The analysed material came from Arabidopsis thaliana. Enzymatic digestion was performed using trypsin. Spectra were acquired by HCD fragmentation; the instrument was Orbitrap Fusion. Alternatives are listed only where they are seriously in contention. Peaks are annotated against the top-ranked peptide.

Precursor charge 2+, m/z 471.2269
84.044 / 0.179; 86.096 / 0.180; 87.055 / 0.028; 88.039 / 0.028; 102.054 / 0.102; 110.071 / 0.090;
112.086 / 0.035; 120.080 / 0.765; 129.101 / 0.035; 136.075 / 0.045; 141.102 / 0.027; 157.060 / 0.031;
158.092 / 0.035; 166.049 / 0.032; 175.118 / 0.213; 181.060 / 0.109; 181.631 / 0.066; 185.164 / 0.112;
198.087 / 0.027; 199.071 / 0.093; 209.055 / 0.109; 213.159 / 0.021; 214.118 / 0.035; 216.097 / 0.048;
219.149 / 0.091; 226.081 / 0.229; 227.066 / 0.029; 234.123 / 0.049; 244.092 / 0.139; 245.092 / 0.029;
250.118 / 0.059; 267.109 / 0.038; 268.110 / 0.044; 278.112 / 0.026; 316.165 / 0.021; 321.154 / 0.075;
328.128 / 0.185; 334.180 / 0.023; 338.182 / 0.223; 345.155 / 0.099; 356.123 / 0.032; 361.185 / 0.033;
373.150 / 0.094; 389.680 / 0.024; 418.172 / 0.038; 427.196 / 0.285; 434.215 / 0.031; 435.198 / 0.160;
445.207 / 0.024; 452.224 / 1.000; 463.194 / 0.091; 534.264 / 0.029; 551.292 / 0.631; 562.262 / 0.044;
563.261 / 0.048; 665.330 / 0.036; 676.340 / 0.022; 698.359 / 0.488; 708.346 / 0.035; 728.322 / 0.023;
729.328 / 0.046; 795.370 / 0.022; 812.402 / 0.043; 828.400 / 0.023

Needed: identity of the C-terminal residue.
R = arginine.

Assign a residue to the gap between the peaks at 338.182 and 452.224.
A gap of 114.042 fits asparagine (N), residue mass 114.043.

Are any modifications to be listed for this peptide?
None to report.

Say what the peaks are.
175.118 [y1], 338.182 [y2], 452.224 [y3], 551.292 [y4], 698.359 [y5], 812.402 [y6], 244.092 [b2], 158.092 [y1-NH3], 321.154 [y2-NH3], 434.215 [y3-H2O], 435.198 [y3-NH3], 534.264 [y4-NH3], 795.370 [y6-NH3], 226.081 [b2-H2O], 227.066 [b2-NH3], 373.150 [b3-H2O], 102.054 [a1], 216.097 [a2], 214.118 [int. VN], 250.118 [int. NY-CO], 278.112 [int. NY], 361.185 [int. NFV], 84.044 [imm. E-H2O], 87.055 [imm. N], 112.086 [imm. R-NH3], 120.080 [imm. F], 136.075 [imm. Y]

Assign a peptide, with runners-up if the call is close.
ENFVNYR (confidence 0.99)